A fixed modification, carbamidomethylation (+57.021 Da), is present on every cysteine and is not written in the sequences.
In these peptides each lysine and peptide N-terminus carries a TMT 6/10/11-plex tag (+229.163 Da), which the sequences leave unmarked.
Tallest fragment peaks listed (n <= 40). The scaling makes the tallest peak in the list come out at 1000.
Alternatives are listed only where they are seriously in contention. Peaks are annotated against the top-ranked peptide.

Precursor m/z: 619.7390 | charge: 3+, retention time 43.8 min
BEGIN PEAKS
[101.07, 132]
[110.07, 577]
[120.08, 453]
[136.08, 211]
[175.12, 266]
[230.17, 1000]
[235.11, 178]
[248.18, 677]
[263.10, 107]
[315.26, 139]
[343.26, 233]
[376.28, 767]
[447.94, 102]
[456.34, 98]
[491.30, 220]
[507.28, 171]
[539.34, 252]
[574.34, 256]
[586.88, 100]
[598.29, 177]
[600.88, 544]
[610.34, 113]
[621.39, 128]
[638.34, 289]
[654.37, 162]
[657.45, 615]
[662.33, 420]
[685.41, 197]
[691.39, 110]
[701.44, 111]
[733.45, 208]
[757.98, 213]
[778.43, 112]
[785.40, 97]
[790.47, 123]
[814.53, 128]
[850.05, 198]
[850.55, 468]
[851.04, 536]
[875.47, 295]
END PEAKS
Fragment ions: 376.28 -> y1, 657.45 -> y4, 701.44 -> y8²⁺, 757.98 -> y9²⁺, 343.26 -> b1, 456.34 -> b2, 600.88 -> b6²⁺, 315.26 -> a1, 230.17 -> tag ion
Interpretation: IICNLKPALK
Confidence: 0.90
Molecular formula: C77[13C]12H156N17[15N]3O19S | Calculated mass: 1856.1890 Da | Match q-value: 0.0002 | From protein: Mediator of RNA polymerase II transcription subunit 23 (Med23, Q5EB59) | Location: 1317-1326 | Species: Rattus norvegicus | Measured neutral mass: 1856.195 Da | Residues the ladder does not order: C3-K6, P7-L9

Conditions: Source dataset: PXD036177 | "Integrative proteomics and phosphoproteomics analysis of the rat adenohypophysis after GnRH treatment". The origin of the sample is Rattus norvegicus. Sample details: material: adenohypophysis; multiplexed conditions: negative control and GnRH (gonadorelin) treated. Digestion was done with trypsin. MS2 spectra: HCD, acquired on Q Exactive HF.